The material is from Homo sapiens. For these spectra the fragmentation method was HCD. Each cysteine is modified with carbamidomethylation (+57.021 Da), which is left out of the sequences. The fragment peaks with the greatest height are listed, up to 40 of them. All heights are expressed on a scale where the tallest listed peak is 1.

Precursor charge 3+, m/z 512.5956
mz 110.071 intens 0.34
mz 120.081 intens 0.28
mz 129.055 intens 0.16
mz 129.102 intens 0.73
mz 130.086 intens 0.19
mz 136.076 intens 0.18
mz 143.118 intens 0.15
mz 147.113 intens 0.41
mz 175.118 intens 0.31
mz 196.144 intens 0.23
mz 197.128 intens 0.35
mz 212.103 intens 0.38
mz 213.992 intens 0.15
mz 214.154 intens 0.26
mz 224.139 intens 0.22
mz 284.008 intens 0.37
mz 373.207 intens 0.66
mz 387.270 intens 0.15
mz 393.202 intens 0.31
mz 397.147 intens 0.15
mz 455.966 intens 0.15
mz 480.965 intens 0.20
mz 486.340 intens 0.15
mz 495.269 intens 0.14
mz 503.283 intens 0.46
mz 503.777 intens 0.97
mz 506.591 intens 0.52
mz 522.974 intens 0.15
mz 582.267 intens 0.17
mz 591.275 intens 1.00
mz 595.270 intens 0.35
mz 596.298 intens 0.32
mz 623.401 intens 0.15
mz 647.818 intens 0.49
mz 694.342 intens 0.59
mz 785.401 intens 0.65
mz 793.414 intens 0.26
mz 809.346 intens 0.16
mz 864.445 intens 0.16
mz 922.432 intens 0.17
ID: QLLGSDHPSEVPEK - 90%
Modified residues: none | Elemental formula: C66H106N18O24 | Calculated monoisotopic mass: 1534.7627 Da | Protein match: Zinc finger FYVE domain-containing protein 1 (ZFYVE1, Q9HBF4) | Position in protein: 325-338
Ion assignments: y1 = 147.113; y3 = 373.207; y7 = 785.401; y7^2 = 393.202; y11^2 = 591.275; y12^2 = 647.818; y1-18 = 129.102; y1-17 = 130.086; y11-18^2 = 582.267; b2-18 = 224.139; b6-18 = 596.298; a2 = 214.154; p-18^3 = 506.591; internal VP = 197.128; internal GSDH = 397.147; immonium H = 110.071